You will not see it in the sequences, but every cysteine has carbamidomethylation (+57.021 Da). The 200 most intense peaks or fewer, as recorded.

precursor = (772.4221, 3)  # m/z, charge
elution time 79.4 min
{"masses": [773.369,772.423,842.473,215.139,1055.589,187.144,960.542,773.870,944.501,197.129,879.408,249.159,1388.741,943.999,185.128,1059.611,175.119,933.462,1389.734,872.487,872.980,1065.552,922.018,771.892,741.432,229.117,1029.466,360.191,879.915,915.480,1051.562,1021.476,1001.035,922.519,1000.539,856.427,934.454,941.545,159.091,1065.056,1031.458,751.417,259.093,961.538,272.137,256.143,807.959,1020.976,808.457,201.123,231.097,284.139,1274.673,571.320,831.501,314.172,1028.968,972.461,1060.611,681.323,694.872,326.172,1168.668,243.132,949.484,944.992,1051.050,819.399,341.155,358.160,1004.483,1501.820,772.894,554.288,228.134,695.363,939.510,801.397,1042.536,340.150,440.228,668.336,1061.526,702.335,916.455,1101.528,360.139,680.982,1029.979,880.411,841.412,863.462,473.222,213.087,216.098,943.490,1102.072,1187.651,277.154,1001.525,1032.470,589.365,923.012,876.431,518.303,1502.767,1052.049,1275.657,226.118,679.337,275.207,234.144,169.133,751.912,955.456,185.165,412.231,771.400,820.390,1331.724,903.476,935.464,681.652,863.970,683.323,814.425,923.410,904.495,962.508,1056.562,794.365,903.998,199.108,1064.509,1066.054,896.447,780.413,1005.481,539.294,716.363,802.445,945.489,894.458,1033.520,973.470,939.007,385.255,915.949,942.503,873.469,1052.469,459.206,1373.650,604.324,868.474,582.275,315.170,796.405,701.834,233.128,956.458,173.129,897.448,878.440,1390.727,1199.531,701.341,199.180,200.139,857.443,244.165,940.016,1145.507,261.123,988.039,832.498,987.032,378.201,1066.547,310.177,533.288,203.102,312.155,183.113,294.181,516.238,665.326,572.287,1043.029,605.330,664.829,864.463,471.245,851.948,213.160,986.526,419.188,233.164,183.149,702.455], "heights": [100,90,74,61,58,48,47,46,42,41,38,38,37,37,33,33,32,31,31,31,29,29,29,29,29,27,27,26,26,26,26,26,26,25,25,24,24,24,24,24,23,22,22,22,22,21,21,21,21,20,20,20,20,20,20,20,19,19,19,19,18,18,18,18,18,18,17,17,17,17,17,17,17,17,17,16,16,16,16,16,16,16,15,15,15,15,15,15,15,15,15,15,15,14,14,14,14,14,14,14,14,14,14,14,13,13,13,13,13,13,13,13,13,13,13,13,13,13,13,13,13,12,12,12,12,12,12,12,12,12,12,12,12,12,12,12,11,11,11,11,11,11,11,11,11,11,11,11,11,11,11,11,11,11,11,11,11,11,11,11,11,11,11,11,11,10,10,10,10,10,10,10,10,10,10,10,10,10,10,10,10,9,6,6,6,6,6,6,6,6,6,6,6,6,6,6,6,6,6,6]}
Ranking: {"LTEEVELLNSQVEELSNLKK": 0.90}
Mods: none | Formula: C100H171N25O37 | Precursor error: +7.6 ppm | Share of listed intensity explained: 25% | Precursor neutral mass: 2314.244 Da | Residues whose order the peaks leave open: L1-T2, S16-L18
What each peak is: b2 (215.14), a2 (187.14), y8 (960.54), b2-H2O (197.13), y12 (1388.74), y9 (1059.61), y12 M+1 (1389.73), y15^2 (872.49), y16^2 (922.02), y16^2 M+1 (922.52), y13^2 (751.42), y8 M+1 (961.54), y14^2 (807.96), y14^2 M+1 (808.46), y11 (1274.67), y7 (831.50), y9 M+1 (1060.61), y12^2 (694.87), b3-H2O (326.17), y18^2 (1051.05), internal-EEV (358.16), y13 (1501.82), b5-H2O (554.29), y18-NH3^2 (1042.54), internal-EEV-H2O (340.15), internal-TEE (360.14), y15-H2O^2 (863.46), b4 (473.22), y10 (1187.65), y5 (589.37), y2 (275.21), y13^2 M+1 (751.91), y15-H2O^2 M+1 (863.97), b6-H2O (683.32), b7 (814.43), internal-TEEV (459.21), b7-H2O (796.41), y12 M+2 (1390.73), b6 (701.34), y7 M+1 (832.50), y17^2 M+1 (987.03), b5 (572.29), y18-NH3^2 M+1 (1043.03), internal-EVEL (471.25), y17^2 (986.53), y6 (702.46)

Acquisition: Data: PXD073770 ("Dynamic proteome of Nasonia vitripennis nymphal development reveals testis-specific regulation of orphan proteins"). The sample was sourced from Nasonia vitripennis. The enzyme used for digestion was trypsin. The mass spectrometer was Q Exactive HF.